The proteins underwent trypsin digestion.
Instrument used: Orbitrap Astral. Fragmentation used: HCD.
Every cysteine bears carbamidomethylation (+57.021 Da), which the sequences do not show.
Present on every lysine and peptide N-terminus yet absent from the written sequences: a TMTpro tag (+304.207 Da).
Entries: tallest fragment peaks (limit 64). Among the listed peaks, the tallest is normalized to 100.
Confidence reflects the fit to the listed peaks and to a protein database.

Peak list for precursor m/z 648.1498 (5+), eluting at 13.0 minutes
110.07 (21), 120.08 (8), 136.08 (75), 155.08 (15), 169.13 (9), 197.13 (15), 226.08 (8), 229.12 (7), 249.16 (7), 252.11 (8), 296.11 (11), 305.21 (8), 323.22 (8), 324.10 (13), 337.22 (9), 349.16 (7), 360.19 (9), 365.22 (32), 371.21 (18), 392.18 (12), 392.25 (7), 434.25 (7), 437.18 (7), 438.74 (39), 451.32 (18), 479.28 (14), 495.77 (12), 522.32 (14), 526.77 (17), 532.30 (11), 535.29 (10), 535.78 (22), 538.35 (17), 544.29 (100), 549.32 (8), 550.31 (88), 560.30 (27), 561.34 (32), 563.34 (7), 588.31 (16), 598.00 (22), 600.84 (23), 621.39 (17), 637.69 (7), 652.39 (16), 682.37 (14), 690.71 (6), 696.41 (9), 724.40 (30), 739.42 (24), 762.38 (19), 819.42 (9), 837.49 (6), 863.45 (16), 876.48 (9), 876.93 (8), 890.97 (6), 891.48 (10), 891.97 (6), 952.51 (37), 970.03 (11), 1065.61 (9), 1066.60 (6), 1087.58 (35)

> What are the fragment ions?
451.32  y1
538.35  y2
652.39  y3
739.42  y4
876.48  y5
438.74  y5^2
495.77  y6^2
1087.58  y7
544.29  y7^2
600.84  y8^2
682.37  y9^2
762.38  y10^2
863.45  y20^3
392.25  b1
479.28  b2
550.31  b3
535.29  y7-H2O^2
535.78  y7-NH3^2
532.30  b3-H2O
522.32  a3
155.08  internal PG
169.13  internal VP-CO
197.13  internal VP
229.12  internal LD
252.11  internal NH
296.11  internal CY-CO
324.10  internal CY
349.16  internal PNH
360.19  internal PVY
365.22  internal AVPP
392.18  internal YLD
437.18  internal LCY
561.34  internal PPGLPV
110.07  Imm-H
136.08  Imm-Y
305.21  intact tag

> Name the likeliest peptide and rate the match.
SSAVPPGLPVYLDLCYIPNHSNSK - almost certain

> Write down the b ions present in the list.
b1, b2 and b3.

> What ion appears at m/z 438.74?
Assignment for m/z 438.74: y5^2, i.e. the last 5 residues (HSNSK), charge 2+.

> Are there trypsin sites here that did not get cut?
No missed cleavages.